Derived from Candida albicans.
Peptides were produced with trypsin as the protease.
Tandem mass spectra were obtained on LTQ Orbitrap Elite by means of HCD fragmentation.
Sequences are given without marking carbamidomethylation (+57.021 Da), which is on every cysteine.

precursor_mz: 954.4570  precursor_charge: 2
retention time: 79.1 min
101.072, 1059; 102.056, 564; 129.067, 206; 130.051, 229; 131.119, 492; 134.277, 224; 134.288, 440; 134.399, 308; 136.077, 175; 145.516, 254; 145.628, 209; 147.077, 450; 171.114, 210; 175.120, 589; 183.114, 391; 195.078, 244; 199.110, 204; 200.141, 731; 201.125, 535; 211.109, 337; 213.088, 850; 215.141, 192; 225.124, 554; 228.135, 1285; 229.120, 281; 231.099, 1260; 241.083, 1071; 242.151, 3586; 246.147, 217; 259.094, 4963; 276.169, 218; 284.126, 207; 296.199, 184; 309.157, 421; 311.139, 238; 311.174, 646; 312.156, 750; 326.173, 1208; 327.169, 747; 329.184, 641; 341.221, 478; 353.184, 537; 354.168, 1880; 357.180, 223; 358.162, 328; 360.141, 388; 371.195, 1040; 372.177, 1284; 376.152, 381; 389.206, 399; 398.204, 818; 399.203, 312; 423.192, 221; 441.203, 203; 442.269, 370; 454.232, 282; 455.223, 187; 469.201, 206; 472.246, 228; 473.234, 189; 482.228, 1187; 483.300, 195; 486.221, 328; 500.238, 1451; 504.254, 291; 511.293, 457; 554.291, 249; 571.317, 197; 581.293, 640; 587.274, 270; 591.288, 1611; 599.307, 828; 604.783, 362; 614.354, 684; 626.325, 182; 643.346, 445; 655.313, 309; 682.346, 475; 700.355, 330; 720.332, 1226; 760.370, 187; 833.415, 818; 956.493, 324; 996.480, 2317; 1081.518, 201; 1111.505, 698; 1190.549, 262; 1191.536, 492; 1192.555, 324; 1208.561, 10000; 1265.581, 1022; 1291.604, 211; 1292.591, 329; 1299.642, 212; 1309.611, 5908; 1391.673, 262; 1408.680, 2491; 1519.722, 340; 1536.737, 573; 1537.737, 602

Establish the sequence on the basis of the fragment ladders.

The precursor sits at m/z 954.4570 with charge 2+, so the neutral mass is 1906.899 Da.

In the y series, reading runs from the C-terminus and begins at water plus a proton (19.018):
y1 175.120: +156.102 = R
y2 276.169: +101.049 = T
y4 504.254: +228.085 = a gap that could be M + P, or N + N
y5 591.288: +87.034 = S
y6 720.332: +129.044 = E
y7 833.415: +113.083 = L/I
y8 996.480: +163.065 = Y
y9 1111.505: +115.025 = D
y10 1208.561: +97.056 = P
y11 1309.611: +101.050 = T
y12 1408.680: +99.069 = V
y13 1536.737: +128.057 = Q
Last y ion to MH+: 371.17 = an open gap

b ions in order from the N-terminus, measured from a proton (1.007):
b2 259.094: +258.087 = a gap consistent with E + E
b3 372.177: +113.083 = L/I
b4 500.238: +128.061 = Q
b5 599.307: +99.069 = V
b6 700.355: +101.048 = T

From these steps alone: [258.087 Da]LQVTPDYLES[228.085 Da]TR. L = Leu or Ile.

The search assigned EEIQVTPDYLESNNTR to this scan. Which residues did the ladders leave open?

258.087 = EE (calculated 258.085)
228.085 = NN (calculated 228.086)
Total: 1906.891 Da calculated, 1906.899 Da from the precursor.

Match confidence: 99%
Identified fragments: 175.120 -> y(1), 276.169 -> y(2), 504.254 -> y(4), 591.288 -> y(5), 720.332 -> y(6), 833.415 -> y(7), 996.480 -> y(8), 1111.505 -> y(9), 1208.561 -> y(10), 604.783 -> y(10)²⁺, 1309.611 -> y(11), 655.313 -> y(11)²⁺, 1408.680 -> y(12), 1536.737 -> y(13), 259.094 -> b(2), 372.177 -> b(3), 500.238 -> b(4), 599.307 -> b(5), 700.355 -> b(6), 1190.549 -> y(10)-H2O, 1191.536 -> y(10)-NH3, 1291.604 -> y(11)-H2O, 1292.591 -> y(11)-NH3, 1519.722 -> y(13)-NH3, 241.083 -> b(2)-H2O, 354.168 -> b(3)-H2O, 482.228 -> b(4)-H2O, 581.293 -> b(5)-H2O, 682.346 -> b(6)-H2O, 102.056 -> a(1), 231.099 -> a(2), 472.246 -> a(4), 171.114 -> int. TP-CO, 183.114 -> int. VT-H2O, 199.110 -> int. TP, 200.141 -> int. QV-CO, 201.125 -> int. VT, 213.088 -> int. PD, 228.135 -> int. QV, 242.151 -> int. IQ, 311.174 -> int. QVT-H2O, 329.184 -> int. QVT, 341.221 -> int. IQV, 353.184 -> int. EIQ-H2O, 371.195 -> int. EIQ, 376.152 -> int. PDY, 442.269 -> int. IQVT, 101.072 -> imm. Q, 136.077 -> imm. Y, 1537.737 -> y(13) isotope